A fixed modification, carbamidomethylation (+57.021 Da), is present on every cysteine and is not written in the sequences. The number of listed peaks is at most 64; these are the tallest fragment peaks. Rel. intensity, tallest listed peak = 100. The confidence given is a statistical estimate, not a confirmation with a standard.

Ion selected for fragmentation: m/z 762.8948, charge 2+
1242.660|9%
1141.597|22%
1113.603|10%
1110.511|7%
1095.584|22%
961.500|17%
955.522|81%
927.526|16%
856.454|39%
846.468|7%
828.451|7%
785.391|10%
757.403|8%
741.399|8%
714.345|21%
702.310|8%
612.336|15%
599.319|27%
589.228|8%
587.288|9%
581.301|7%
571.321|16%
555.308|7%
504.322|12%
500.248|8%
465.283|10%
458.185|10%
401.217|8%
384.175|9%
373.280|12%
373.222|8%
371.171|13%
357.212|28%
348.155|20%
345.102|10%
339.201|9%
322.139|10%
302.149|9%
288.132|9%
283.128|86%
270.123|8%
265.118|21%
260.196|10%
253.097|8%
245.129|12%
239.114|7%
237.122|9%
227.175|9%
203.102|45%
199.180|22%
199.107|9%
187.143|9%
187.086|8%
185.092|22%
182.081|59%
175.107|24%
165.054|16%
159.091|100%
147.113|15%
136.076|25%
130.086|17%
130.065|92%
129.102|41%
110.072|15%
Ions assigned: 182.081 y1 +Y | 283.128 y2 +T | 384.175 y3 +T | 357.212 b3 +KLD | 555.308 b5 +PT | 612.336 b6 +G | 856.454 b8 +PF | 955.522 b9 +V | 1141.597 b10 +W | 1242.660 b11 +T | 265.118 y2-H2O | 339.201 b3-H2O | 927.526 a9 | 1113.603 a10 | 175.107 TT-CO internal | 185.092 TT-H2O internal | 199.107 PT internal | 203.102 TT internal | 245.129 PF internal | 270.123 WT-H2O internal | 288.132 WT internal | 302.149 GPF internal | 401.217 GPFV internal | 500.248 PTGPF internal | 599.319 PTGPFV internal | 136.076 imm Y | 159.091 imm W
Candidate peptides:
1) KLDPTGPFVWTTY, probability 0.99
Modifications: none; Molecular formula: C74H105N15O20; Intensity explained: 57%; Bond coverage: 8 of 12; Neutral mass: 1523.775 Da

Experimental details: Proteolytic enzyme: trypsin. Instrument and fragmentation method: Q Exactive, HCD.